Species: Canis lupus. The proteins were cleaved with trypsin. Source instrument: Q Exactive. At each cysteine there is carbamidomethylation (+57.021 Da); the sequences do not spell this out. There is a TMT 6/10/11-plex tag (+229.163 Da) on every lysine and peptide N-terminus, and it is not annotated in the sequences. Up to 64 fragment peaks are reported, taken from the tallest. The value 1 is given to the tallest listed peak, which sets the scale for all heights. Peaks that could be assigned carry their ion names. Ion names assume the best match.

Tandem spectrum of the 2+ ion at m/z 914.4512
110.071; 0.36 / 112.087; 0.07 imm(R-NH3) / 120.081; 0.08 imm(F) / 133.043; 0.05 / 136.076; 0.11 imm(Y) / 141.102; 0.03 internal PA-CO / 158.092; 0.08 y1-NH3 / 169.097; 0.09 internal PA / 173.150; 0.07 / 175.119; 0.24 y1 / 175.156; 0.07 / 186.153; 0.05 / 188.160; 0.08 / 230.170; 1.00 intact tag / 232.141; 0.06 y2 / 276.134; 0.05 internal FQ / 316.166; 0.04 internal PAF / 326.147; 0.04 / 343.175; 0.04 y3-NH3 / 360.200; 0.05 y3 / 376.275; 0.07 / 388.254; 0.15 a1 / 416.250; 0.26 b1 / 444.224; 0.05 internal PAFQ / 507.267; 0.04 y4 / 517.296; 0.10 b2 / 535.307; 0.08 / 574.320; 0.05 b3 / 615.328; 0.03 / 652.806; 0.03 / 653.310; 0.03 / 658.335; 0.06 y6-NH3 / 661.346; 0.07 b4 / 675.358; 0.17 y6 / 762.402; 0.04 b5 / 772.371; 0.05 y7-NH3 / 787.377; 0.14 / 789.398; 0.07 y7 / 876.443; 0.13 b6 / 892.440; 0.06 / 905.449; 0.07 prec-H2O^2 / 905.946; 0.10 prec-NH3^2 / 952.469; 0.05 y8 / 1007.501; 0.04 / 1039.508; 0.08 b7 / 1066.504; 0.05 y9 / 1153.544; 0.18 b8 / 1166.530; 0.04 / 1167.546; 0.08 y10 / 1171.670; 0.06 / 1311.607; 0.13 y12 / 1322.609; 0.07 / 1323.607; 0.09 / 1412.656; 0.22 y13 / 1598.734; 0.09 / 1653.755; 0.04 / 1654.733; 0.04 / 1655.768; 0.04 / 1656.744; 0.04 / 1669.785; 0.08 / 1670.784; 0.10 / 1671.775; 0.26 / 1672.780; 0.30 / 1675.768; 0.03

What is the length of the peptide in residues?
14 residues in total.

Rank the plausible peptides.
WTGSTNYNPAFQGR
Est. probability: 0.99

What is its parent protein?
Ig-like domain-containing protein (A0A8P0P380), residues 71 to 84; it is shared, with other genes numbering 1.